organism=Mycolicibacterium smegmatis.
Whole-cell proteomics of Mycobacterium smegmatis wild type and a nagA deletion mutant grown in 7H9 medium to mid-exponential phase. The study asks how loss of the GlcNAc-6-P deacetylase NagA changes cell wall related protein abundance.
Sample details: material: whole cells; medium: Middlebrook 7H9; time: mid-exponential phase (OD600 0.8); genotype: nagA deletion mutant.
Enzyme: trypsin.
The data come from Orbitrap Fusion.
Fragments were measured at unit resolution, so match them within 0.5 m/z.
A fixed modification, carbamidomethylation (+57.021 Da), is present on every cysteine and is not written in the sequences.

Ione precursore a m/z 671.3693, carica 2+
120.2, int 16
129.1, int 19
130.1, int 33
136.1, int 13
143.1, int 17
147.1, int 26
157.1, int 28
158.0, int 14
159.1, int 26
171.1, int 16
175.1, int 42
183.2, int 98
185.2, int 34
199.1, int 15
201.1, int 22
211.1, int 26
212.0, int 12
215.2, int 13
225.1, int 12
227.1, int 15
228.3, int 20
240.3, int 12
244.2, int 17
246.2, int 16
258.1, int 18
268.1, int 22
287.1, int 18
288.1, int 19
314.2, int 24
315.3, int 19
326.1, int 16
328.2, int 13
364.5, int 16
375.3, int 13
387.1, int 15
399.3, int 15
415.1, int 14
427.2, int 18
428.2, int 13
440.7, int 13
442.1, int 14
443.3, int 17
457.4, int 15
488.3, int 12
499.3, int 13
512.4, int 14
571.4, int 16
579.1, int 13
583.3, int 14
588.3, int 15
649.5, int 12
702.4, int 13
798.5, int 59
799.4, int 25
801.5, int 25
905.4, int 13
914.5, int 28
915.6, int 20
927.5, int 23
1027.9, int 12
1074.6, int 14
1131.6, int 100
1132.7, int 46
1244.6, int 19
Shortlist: {"PIGFEPLQWVR": "very likely"}
Modified residues: none
Theoretical neutral mass: 1340.7241 Da
Precursor error: -0.0 ppm
Annotation: 1131.6 [y9] | 183.2 [a2] | 798.5 [y6] | 1132.7 [y9 13C] | 175.1 [y1] | 157.1 [y1-H2O] | 211.1 [b2] | 159.1 [imm W] | 799.4 [y6 13C] | 927.5 [y7] | 268.1 [b3] | 1244.6 [y10] | 588.3 [y4] | 387.1 [a4] | 1074.6 [y8] | 415.1 [b4]